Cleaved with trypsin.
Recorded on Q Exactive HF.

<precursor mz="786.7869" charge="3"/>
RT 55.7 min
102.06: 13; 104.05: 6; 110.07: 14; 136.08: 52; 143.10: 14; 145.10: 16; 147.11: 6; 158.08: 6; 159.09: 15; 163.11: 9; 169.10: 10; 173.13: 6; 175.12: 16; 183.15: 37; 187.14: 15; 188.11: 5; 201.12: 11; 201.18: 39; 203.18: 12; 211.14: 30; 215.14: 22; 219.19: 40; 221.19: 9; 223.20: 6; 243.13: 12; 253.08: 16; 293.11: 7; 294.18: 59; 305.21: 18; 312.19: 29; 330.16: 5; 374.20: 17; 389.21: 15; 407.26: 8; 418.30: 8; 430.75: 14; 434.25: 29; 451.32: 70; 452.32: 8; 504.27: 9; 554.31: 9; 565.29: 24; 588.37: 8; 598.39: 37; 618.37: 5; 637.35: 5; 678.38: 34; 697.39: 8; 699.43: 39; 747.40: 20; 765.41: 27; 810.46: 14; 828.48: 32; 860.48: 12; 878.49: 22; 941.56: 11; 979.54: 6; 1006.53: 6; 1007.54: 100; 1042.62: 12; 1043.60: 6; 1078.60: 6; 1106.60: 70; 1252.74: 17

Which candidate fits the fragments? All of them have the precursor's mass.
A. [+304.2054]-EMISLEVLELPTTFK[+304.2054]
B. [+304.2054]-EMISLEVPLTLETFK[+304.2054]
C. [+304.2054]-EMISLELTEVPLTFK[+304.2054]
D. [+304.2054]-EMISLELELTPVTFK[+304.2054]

Answer B: [+304.2054]-EMISLEVPLTLETFK[+304.2054]. Matched b and y fragment ions: 11 for A, 14 for B, 9 for C and 9 for D.

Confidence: high, 99%
Ions assigned: {"1007.54": "b6", "451.32": "y1", "1106.60": "b7", "294.18": "PLT-H2O internal", "699.43": "y3", "183.15": "PL-CO internal", "598.39": "y2", "678.38": "b3", "828.48": "y4", "211.14": "PL internal", "434.25": "b1", "312.19": "PLT internal", "765.41": "b4", "565.29": "b2", "878.49": "b5", "215.14": "LT internal", "747.40": "b4-H2O", "305.21": "whole tag", "1252.74": "y8", "187.14": "LT-CO internal", "810.46": "y4-H2O", "102.06": "immonium E", "860.48": "b5-H2O", "243.13": "LE internal", "1042.62": "y6", "941.56": "y5", "201.12": "IS internal", "104.05": "immonium M", "979.54": "a6", "173.13": "IS-CO internal", "1078.60": "a7", "330.16": "SLE internal"}